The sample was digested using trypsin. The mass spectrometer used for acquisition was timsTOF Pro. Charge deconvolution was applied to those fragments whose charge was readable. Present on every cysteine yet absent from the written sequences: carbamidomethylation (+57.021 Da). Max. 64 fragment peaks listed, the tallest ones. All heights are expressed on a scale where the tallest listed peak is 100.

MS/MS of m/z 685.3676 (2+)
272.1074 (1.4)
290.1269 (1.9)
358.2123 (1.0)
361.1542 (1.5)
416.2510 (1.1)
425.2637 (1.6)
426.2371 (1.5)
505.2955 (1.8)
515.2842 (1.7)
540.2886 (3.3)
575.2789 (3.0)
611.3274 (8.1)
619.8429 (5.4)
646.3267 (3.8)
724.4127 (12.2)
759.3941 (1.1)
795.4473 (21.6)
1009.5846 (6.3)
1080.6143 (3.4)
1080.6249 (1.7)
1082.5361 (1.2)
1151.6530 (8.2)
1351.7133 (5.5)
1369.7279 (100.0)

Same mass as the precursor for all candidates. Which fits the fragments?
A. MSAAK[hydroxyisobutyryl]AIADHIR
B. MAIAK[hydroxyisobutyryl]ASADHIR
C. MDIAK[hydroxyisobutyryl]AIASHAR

MSAAK[hydroxyisobutyryl]AIADHIR, labeled A. Count of matched b and y ions: 15 for A, 6 for B and 1 for C.

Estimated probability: 0.90
Fragment ions:
272.1074  b3-H2O
361.1542  b4
425.2637  y3
505.2955  y8²⁺
540.2886  y4
575.2789  b5
611.3274  y5
619.8429  y11²⁺
646.3267  b6
724.4127  y6
759.3941  b7
795.4473  y7
1009.5846  y8
1080.6143  y9
1082.5361  b10
1151.6530  y10
1369.7279  prec